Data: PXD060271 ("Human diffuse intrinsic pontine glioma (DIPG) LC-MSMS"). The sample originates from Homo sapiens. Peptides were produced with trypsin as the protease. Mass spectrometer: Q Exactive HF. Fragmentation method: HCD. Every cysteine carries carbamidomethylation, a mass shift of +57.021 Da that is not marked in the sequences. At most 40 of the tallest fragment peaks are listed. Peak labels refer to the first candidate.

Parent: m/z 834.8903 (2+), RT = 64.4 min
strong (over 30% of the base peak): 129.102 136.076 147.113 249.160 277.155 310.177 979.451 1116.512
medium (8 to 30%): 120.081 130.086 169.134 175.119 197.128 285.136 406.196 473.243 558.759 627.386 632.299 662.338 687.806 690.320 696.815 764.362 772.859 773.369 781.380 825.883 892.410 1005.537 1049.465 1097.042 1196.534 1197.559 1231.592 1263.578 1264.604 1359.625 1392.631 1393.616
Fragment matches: y1+ +K (147.113); y2+ +Y (310.177); y3+ +Y (473.243); y6+ +SGF (764.362); y7+ +Q (892.410); y8+ +S (979.451); y9+ +H (1116.512); y9++ (558.759); y10+ +F (1263.578); y10++ (632.299); y11+ +E (1392.631); y11++ (696.815); b2+ +YI (277.155); b3+ +E (406.196); b5+ +FH (690.320); b9+ (1049.465); b10+ +F (1196.534); y1-H2O+ (129.102); y1-NH3+ (130.086); y11-H2O++ (687.806); a2+ (249.160); precursor-H2O++ (825.883); internal FH (285.136); Imm-F (120.081); Imm-Y (136.076)
Potential peptides: {"YIEFHSQSGFYYK": "99%"}
PTMs: none
Chemical formula: C81H105N17O22
Theoretical neutral mass: 1667.7620 Da
Cleavages seen: 10 of 12
Protein match: Nucleolar protein 10 (NOL10, Q9BSC4)
Position in protein: 118-130
Organism: Homo sapiens
Stretches of unproven order: Y1-I2, S8-G9